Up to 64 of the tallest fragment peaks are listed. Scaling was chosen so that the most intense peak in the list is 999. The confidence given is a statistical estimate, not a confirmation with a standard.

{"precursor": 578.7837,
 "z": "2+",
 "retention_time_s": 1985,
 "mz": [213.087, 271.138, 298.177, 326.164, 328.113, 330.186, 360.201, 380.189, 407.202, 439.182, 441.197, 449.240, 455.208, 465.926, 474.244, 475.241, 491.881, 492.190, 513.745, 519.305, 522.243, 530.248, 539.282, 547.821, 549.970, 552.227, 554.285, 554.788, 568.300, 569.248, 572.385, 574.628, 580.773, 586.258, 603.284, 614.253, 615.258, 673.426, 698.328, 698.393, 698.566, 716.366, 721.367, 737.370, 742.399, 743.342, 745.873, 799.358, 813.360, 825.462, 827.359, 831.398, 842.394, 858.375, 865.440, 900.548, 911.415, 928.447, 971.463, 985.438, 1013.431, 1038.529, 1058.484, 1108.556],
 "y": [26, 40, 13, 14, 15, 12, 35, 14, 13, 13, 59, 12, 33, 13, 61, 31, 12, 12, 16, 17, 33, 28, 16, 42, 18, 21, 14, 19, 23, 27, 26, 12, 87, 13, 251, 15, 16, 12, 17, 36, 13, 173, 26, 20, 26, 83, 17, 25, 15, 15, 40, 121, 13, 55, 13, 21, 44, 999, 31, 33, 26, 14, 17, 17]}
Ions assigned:
* 360.201 = y4
* 474.244 = y5 +N
* 603.284 = y6 +E
* 716.366 = y7 +I
* 831.398 = y8 +D
* 928.447 = y9 +P
* 522.243 = y10^2 +D
* 441.197 = b4
* 554.285 = b5 +I
* 586.258 = y6-NH3
* 407.202 = y8-H2O^2
* 911.415 = y9-NH3
* 298.177 = a3
* 213.087 = DP internal
* 328.113 = DPD internal
Candidate: LDPDIENGAGR
Probability correct: 99%
Modified residues: none
Molecular formula: C47H77N15O19
Monoisotopic mass: 1155.5520 Da
Precursor error: +0.7 ppm
Explained intensity: 61%
Backbone bonds with an ion: 7 of 10
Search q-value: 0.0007
Protein: Uncharacterized protein (CCNA_01480, A0A0H3C815)
Residues: 123-133
Neutral mass: 1155.553 Da
Peptide ends: one end was not made by the enzyme
Residues the ladder does not order: G8-R11

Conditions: Organism(s): Caulobacter vibrioides NA1000. Sample conditions: strain: NA1000; material: whole cells. Protease for the digest: trypsin. These spectra were measured on timsTOF Pro.